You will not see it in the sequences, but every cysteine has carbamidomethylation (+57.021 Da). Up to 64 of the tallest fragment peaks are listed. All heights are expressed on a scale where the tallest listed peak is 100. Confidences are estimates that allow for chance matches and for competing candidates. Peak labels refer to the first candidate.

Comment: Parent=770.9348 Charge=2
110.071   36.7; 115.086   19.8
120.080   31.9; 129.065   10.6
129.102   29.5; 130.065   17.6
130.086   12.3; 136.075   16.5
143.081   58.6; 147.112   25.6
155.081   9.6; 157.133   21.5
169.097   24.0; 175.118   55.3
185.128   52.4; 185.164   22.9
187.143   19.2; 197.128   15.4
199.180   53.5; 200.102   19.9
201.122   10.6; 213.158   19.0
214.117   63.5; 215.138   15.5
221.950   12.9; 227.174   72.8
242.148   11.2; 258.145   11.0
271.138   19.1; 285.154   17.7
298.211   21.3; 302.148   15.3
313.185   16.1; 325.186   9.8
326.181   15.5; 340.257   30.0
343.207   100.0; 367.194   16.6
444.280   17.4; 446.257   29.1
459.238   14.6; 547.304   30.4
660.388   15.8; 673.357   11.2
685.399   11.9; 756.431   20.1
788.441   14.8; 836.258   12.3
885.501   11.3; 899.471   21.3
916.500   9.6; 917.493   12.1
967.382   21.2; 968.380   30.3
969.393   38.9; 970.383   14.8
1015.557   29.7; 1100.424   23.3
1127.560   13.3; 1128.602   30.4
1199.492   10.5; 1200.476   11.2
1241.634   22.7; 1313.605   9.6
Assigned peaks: 115.086 (a2); 129.102 (y1-H2O); 130.086 (y1-NH3); 143.081 (b2); 147.112 (y1); 214.117 (b3); 258.145 (y2-H2O); 271.138 (internal-AAQ); 285.154 (b4); 313.185 (internal-AQL); 446.257 (y4); 547.304 (y5); 660.388 (y6); 788.441 (y7); 899.471 (y8-NH3); 916.500 (y8)
Sequences that fit: {"AAAAQLVQQLTGLEK": "99%"}
Formula: C67H117N19O22; Calculated mass: 1539.8621 Da; Error: -4.5 ppm; Matched intensity: 26%; Cleavages seen: 9 of 14; Taxon: Nitrospira moscoviensis; Neutral mass: 1539.855 Da; Order not shown by the fragments: Q5-V7, G12-E14

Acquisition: The origin of the sample is Nitrospira moscoviensis. The sample: run type: fraction series; strain: M-1; genome: NZ_CP011801.1; material: cells; medium: NOB mineral salts medium with nitrite; setting: membrane bioreactor, steady state; extract: soluble protein fraction, high pH reversed-phase fractionated; fraction: high pH fraction 6. Enzyme used for proteolysis: trypsin. The experiment used Q Exactive as its mass spectrometer.